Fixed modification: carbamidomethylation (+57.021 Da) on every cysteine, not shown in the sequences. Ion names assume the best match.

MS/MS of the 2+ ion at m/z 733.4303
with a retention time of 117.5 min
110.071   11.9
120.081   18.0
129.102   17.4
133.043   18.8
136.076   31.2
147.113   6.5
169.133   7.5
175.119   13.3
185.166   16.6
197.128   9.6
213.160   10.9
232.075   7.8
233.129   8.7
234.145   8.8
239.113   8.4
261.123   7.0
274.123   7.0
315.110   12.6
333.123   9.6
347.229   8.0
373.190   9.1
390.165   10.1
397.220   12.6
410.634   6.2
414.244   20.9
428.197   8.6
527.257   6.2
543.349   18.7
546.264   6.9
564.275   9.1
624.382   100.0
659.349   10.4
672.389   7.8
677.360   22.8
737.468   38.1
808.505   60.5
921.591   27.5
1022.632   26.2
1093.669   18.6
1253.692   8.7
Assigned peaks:
133.043	Imm-C(cam)
175.119	y1
185.166	a2
213.160	b2
232.075	internal CA
274.123	internal LC
315.110	internal CAT-H2O
333.123	internal CAT
373.190	b3
397.220	y4-NH3
414.244	y4
527.257	b5-H2O
624.382	y6
737.468	y7
808.505	y8
921.591	y9
1022.632	y10
1093.669	y11
1253.692	y12
Leading candidate: VLCATLAIPIPAAR
Reliability: confident, 99%
Modified residues: only the fixed ones; Chemical formula: C66H116N18O17S; Calculated monoisotopic mass: 1464.8487 Da; Precursor error: -1.8 ppm; Explained intensity: 64%; From protein: Eukaryotic translation initiation factor 3 subunit A (DPMN_164992, A0A9D4EW33); Order taken from the database: V1-L2, P9-I10, P11-A13

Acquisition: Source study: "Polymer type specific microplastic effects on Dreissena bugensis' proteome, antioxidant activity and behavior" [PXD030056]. The biological material was derived from Dreissena rostriformis bugensis. The sample: material: digestive gland. Cleaved with trypsin. Instrument for these spectra: Q Exactive HF-X.